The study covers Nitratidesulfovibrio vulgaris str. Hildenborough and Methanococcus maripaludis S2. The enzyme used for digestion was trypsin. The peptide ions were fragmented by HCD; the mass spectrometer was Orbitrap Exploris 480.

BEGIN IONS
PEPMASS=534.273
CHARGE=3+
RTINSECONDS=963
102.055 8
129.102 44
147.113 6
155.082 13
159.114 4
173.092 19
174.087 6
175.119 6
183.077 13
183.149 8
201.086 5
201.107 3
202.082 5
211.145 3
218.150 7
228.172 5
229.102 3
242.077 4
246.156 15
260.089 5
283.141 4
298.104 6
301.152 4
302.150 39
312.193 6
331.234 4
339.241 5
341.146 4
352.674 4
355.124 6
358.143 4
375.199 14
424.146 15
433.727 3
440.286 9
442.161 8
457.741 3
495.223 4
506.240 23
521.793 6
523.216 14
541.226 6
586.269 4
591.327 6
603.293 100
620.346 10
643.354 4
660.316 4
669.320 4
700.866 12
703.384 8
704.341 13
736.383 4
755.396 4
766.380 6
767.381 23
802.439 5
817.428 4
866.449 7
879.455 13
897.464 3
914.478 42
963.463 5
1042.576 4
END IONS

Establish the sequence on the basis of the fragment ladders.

The uncharged mass of the precursor at m/z 534.273 (3+) is 1599.797 Da.

The y series is read from the C-terminus and starts from water plus a proton (19.018):
y1 175.119: +156.101 = R
y2 246.156: +71.037 = A
y3 375.199: +129.043 = E
y4 506.240: +131.041 = M
y5 603.293: +97.053 = P
y6 704.341: +101.048 = T
y7 817.428: +113.087 = L/I
y8 914.478: +97.050 = P
y9 1042.576: +128.098 = K
MH+ - last y ion: 558.23 = a gap, left open

b series, read from the N-terminus, starting from a proton (1.007):
b2 201.086: +200.079 = tentatively A + E, or C + P, order unknown
b(n) 897.464: +696.378 = a gap, left open

Given the precursor mass, the b ion at 201.086 and the y ion at 1042.576 break bonds that are 358.15 apart: a gap, left open

Putting the steps together: <200.079><358.15>KPLTPMEAR. This is not a full sequence. L = Leu or Ile.

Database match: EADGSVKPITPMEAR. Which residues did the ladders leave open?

Gap 200.079 -> EA (200.080)
Gap 358.15 -> DGSV (358.149)
The peptide's calculated mass is 1599.793 Da.

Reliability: near certain
Annotation:
m/z 175.119: y1
m/z 246.156: y2
m/z 375.199: y3
m/z 506.240: y4
m/z 603.293: y5
m/z 302.150: y5^2
m/z 704.341: y6
m/z 352.674: y6^2
m/z 817.428: y7
m/z 914.478: y8
m/z 457.741: y8^2
m/z 1042.576: y9
m/z 521.793: y9^2
m/z 643.354: y12^2
m/z 700.866: y13^2
m/z 736.383: y14^2
m/z 201.086: b2
m/z 897.464: b9
m/z 586.269: y5-17
m/z 183.077: b2-18
m/z 298.104: b3-18
m/z 355.124: b4-18
m/z 442.161: b5-18
m/z 541.226: b6-18
m/z 669.320: b7-18
m/z 766.380: b8-18
m/z 879.455: b9-18
m/z 102.055: a1
m/z 173.092: a2
m/z 183.149: int(PI-28)
m/z 201.107: int(PM-28)
m/z 211.145: int(PI)
m/z 228.172: int(VK)
m/z 229.102: int(PM)
m/z 242.077: int(DGS-18)
m/z 260.089: int(DGS)
m/z 312.193: int(PIT)
m/z 339.241: int(KPI)
m/z 358.143: int(PME)
m/z 440.286: int(KPIT)
Likely also present: NSVM(ox)SAMLAK, 2+, precursor 534.27. Ions: y1 147.113, b2 202.082, y2 218.150, b3 301.152, y3 331.234, y6 620.346, y7 767.381, y8 866.449